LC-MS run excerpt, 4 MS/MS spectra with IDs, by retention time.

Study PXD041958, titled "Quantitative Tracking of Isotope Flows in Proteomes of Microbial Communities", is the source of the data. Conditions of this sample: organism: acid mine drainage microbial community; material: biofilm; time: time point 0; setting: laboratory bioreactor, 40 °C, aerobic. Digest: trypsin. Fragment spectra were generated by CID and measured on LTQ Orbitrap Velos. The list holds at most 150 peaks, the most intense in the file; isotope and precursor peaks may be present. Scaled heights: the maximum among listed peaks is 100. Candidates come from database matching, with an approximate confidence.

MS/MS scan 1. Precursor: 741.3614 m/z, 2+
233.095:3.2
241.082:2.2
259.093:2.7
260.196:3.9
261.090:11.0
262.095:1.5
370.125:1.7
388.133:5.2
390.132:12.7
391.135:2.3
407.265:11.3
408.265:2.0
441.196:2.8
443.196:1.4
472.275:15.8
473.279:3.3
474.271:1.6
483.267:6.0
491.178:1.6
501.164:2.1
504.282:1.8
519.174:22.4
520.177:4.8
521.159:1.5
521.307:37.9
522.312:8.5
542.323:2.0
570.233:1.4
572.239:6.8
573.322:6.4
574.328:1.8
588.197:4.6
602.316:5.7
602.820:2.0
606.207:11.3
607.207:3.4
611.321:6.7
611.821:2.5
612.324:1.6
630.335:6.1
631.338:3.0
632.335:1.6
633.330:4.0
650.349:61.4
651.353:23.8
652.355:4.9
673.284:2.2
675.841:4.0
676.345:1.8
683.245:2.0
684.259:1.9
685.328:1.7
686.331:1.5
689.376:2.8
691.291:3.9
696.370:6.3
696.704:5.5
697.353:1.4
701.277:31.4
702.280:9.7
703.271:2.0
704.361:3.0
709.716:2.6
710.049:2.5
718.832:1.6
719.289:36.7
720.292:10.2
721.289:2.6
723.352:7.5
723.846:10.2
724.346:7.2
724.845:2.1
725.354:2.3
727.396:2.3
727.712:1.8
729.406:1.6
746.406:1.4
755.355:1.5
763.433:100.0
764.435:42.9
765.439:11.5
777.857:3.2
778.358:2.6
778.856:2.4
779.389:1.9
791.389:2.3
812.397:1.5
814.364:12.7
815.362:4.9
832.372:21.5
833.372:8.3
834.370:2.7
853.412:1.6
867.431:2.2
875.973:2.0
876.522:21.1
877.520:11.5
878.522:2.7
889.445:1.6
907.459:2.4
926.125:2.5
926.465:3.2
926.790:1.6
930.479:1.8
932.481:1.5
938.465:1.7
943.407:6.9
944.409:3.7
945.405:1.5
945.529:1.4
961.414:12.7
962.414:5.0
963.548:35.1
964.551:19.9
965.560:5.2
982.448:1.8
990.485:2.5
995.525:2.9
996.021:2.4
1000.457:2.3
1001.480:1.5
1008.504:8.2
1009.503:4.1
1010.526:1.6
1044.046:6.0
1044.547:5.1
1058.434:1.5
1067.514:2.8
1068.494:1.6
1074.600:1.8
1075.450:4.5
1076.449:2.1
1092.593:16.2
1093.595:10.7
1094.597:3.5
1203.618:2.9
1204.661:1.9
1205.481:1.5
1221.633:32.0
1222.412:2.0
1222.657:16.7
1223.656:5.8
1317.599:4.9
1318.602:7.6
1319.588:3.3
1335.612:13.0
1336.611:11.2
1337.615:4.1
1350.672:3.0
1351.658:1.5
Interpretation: MEEESIIENFIK
How sure: 99%
Formula: C65H104N14O23S
Theoretical neutral mass: 1480.7119 Da
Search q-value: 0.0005
Residues the ladder does not order: none
Fragment assignments: 260.196 -> y2; 407.265 -> y3; 521.307 -> y4; 650.349 -> y5; 763.433 -> y6; 876.522 -> y7; 963.548 -> y8; 1092.593 -> y9; 1221.633 -> y10; 611.321 -> y10++; 1350.672 -> y11; 675.841 -> y11++; 261.090 -> b2; 390.132 -> b3; 519.174 -> b4; 606.207 -> b5; 719.289 -> b6; 832.372 -> b7; 961.414 -> b8; 1075.450 -> b9; 1335.612 -> b11; 504.282 -> y4-NH3; 746.406 -> y6-NH3; 1203.618 -> y10-H2O; 602.316 -> y10-H2O++; 501.164 -> b4-H2O; 588.197 -> b5-H2O; 701.277 -> b6-H2O; 814.364 -> b7-H2O; 943.407 -> b8-H2O; 1058.434 -> b9-NH3; 1317.599 -> b11-H2O; 233.095 -> a2; 491.178 -> a4; 691.291 -> a6; 241.082 -> EE-H2O internal; 259.093 -> EE internal; 370.125 -> EEE-H2O internal; 388.133 -> EEE internal; 262.095 -> b2 isotope; 391.135 -> b3 isotope; 408.265 -> y3 isotope; 520.177 -> b4 isotope; 522.312 -> y4 isotope; 602.820 -> y10-H2O++ isotope; 607.207 -> b5 isotope; 611.821 -> y10++ isotope; 612.324 -> y10++ 2nd isotope; 651.353 -> y5 isotope; 652.355 -> y5 2nd isotope; 676.345 -> y11++ isotope; 702.280 -> b6-H2O isotope; 720.292 -> b6 isotope; 721.289 -> b6 2nd isotope; 764.435 -> y6 isotope; 765.439 -> y6 2nd isotope; 815.362 -> b7-H2O isotope; 833.372 -> b7 isotope; 834.370 -> b7 2nd isotope; 877.520 -> y7 isotope; 878.522 -> y7 2nd isotope; 944.409 -> b8-H2O isotope; 945.405 -> b8-H2O 2nd isotope; 962.414 -> b8 isotope; 964.551 -> y8 isotope; 965.560 -> y8 2nd isotope; 1076.449 -> b9 isotope; 1093.595 -> y9 isotope; 1094.597 -> y9 2nd isotope; 1318.602 -> b11-H2O isotope; 1336.611 -> b11 isotope; 1337.615 -> b11 2nd isotope

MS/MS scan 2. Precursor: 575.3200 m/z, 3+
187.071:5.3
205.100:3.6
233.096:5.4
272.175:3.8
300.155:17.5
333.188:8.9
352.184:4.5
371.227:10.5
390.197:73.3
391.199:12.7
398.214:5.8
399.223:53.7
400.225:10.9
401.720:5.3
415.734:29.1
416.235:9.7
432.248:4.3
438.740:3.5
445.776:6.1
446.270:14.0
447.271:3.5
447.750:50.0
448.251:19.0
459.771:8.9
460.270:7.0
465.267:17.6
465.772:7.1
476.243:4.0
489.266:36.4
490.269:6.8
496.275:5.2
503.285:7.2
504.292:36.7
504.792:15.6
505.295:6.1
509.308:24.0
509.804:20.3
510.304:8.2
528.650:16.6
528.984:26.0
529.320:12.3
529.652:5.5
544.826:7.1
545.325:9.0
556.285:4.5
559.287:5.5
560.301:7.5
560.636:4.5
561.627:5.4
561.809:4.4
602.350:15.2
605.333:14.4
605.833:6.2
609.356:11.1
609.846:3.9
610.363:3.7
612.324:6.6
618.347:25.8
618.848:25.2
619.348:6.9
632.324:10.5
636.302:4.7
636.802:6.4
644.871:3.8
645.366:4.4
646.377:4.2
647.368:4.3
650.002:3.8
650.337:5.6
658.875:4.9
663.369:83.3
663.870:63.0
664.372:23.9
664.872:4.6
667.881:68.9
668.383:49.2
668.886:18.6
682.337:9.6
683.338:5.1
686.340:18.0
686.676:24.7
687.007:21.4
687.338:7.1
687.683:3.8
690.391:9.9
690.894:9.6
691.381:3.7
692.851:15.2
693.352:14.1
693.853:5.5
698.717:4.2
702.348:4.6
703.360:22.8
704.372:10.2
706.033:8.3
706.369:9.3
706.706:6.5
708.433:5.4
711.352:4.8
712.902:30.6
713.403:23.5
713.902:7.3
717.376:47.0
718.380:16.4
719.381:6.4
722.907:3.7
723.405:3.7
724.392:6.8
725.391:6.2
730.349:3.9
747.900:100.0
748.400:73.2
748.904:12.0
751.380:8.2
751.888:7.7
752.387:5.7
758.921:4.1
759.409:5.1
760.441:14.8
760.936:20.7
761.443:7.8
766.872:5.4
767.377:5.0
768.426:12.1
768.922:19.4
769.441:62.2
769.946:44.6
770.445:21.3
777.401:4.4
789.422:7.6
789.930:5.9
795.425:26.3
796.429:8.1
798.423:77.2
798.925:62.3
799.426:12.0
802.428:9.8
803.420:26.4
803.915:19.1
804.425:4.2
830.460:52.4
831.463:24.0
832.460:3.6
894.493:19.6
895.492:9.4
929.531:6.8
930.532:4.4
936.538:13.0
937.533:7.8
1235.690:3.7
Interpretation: GELVPDALVIDLVNEK
How sure: 99%
Formula: C77H130N18O26
Theoretical neutral mass: 1722.9404 Da
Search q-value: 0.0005
Residues the ladder does not order: G1-E2, D6-A7, N14-K16
Fragment assignments: 390.197 -> y3; 489.266 -> y4; 602.350 -> y5; 717.376 -> y6; 830.460 -> y7; 415.734 -> y7++; 929.531 -> y8; 465.267 -> y8++; 663.369 -> y12++; 712.902 -> y13++; 769.441 -> y14++; 187.071 -> b2; 300.155 -> b3; 399.223 -> b4; 496.275 -> b5; 682.337 -> b7; 795.425 -> b8; 894.493 -> b9; 1235.690 -> b12; 760.441 -> y14-H2O++; 760.936 -> y14-NH3++; 371.227 -> a4; 609.356 -> PDALVI internal; 391.199 -> y3 isotope; 400.225 -> b4 isotope; 416.235 -> y7++ isotope; 465.772 -> y8++ isotope; 490.269 -> y4 isotope; 610.363 -> PDALVI internal isotope; 663.870 -> y12++ isotope; 664.372 -> y12++ 2nd isotope; 664.872 -> y12++ 3rd isotope; 683.338 -> b7 isotope; 713.403 -> y13++ isotope; 713.902 -> y13++ 2nd isotope; 718.380 -> y6 isotope; 719.381 -> y6 2nd isotope; 761.443 -> y14-NH3++ isotope; 769.946 -> y14++ isotope; 770.445 -> y14++ 2nd isotope; 796.429 -> b8 isotope; 831.463 -> y7 isotope; 832.460 -> y7 2nd isotope; 895.492 -> b9 isotope; 930.532 -> y8 isotope

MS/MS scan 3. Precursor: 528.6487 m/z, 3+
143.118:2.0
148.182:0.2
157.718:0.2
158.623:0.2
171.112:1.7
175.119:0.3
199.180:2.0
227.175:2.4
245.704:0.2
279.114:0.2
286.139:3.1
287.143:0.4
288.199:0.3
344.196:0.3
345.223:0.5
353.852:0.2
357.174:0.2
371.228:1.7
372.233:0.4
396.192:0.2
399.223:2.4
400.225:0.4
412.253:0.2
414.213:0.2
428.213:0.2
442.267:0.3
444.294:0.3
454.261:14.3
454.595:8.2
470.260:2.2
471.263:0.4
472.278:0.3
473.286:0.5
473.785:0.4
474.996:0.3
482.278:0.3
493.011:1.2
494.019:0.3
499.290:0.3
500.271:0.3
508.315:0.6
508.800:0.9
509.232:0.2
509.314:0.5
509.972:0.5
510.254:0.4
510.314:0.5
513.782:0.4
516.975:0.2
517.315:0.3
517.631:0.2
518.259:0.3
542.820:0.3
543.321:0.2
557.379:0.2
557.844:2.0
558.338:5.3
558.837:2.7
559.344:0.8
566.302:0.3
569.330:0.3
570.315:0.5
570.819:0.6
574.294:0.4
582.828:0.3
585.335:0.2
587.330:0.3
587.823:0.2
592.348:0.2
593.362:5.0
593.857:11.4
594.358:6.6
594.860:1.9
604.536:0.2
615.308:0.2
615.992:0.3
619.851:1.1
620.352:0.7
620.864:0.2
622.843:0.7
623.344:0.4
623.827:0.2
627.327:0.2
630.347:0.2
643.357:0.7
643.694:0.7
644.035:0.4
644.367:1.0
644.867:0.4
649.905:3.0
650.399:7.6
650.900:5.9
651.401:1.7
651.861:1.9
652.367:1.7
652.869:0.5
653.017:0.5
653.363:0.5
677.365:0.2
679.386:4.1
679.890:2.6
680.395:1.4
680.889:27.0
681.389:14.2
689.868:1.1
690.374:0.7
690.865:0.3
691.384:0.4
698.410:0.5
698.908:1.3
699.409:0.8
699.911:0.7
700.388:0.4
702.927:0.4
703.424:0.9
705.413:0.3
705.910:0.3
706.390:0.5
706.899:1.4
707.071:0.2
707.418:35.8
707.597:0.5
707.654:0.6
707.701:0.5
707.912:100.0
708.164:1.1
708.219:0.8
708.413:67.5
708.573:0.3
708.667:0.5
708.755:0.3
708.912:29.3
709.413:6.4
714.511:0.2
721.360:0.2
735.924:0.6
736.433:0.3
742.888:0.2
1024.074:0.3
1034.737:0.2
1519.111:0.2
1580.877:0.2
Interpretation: GIDLAVASIINELKK
How sure: 90%
Formula: C71H126N18O22
Theoretical neutral mass: 1582.9294 Da
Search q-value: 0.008
Residues the ladder does not order: G1-I2, A7-K15
Fragment assignments: 508.315 -> y9++; 557.844 -> y10++; 593.362 -> y11++; 649.905 -> y12++; 707.418 -> y13++; 171.112 -> b2; 286.139 -> b3; 399.223 -> b4; 470.260 -> b5; 569.330 -> b6; 698.410 -> y13-H2O++; 698.908 -> y13-NH3++; 143.118 -> a2; 371.228 -> a4; 442.267 -> a5; 357.174 -> INE internal; 287.143 -> b3 isotope; 372.233 -> a4 isotope; 400.225 -> b4 isotope; 471.263 -> b5 isotope; 699.409 -> y13-NH3++ isotope; 699.911 -> y13-NH3++ 2nd isotope

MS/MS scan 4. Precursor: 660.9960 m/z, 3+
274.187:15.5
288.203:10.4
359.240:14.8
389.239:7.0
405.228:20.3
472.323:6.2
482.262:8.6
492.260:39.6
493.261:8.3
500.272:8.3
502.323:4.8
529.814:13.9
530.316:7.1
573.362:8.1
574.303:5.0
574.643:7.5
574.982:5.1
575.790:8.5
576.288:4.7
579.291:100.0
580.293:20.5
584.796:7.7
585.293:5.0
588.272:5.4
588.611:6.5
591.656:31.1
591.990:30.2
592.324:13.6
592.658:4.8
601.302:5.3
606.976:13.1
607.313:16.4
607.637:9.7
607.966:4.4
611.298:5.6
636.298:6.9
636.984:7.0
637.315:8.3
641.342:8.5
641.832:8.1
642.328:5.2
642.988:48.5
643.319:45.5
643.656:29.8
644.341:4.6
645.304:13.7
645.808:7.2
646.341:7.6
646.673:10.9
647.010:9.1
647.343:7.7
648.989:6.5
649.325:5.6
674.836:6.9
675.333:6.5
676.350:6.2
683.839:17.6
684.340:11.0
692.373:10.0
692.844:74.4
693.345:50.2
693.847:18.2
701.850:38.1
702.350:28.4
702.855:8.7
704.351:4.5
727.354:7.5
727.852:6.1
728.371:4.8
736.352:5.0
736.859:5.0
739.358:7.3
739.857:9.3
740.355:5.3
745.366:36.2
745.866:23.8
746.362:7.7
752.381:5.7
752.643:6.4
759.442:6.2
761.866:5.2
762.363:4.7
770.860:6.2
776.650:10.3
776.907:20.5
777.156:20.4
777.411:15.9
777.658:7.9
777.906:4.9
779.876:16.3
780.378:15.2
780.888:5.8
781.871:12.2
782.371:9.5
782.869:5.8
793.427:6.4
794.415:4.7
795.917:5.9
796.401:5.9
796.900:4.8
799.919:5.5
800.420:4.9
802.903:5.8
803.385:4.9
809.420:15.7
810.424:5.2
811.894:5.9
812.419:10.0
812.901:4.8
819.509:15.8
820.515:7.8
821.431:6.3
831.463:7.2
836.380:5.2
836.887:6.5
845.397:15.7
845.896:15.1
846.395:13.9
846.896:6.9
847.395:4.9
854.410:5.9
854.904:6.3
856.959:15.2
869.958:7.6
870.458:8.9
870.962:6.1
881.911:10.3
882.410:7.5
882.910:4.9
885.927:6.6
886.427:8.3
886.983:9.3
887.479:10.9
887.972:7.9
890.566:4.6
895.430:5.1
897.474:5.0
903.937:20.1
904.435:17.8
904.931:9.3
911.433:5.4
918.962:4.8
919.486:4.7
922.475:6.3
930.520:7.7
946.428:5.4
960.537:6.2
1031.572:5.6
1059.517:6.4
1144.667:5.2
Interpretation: GSTLTDEEIIETISSMVR
How sure: 99%
Formula: C82H141N21O33S
Theoretical neutral mass: 1979.9721 Da
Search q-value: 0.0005
Residues the ladder does not order: G1-S2, T3-L4, T5-I9, V17-R18
Fragment assignments: 274.187 -> y2; 405.228 -> y3; 492.260 -> y4; 579.291 -> y5; 692.373 -> y6; 793.427 -> y7; 922.475 -> y8; 811.894 -> y14++; 918.962 -> y16++; 946.428 -> b9; 1059.517 -> b10; 752.381 -> y13-H2O++; 802.903 -> y14-H2O++; 803.385 -> y14-NH3++; 493.261 -> y4 isotope; 580.293 -> y5 isotope